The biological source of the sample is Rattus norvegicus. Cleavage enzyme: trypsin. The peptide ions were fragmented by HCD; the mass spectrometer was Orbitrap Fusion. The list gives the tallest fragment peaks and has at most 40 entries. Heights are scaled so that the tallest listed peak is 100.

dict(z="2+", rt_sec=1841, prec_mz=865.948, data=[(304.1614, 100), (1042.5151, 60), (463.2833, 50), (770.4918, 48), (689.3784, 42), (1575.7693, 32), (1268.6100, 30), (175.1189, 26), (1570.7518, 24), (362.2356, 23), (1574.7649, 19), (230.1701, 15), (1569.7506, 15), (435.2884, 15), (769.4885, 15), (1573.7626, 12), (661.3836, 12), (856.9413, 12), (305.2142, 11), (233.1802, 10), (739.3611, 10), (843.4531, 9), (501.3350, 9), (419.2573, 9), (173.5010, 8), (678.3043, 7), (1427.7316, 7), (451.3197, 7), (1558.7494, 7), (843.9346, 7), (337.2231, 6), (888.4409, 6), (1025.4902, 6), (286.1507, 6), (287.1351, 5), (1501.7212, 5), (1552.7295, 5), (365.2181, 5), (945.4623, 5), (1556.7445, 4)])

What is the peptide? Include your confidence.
{"(tmtpro)-GTPEPGPLSATDER": 0.99}

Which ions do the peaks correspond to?
304.1614 is y2; 1042.5151 is y10; 463.2833 is b2; 689.3784 is b4; 1268.6100 is y12; 175.1189 is y1; 362.2356 is b1; 435.2884 is a2; 661.3836 is a4; 856.9413 is precursor-H2O++; 305.2142 is intact tag; 843.4531 is b6; 678.3043 is y6; 1427.7316 is b12; 888.4409 is y8; 1025.4902 is y10-NH3; 286.1507 is y2-H2O; 287.1351 is y2-NH3; 365.2181 is int. PGPL; 945.4623 is y9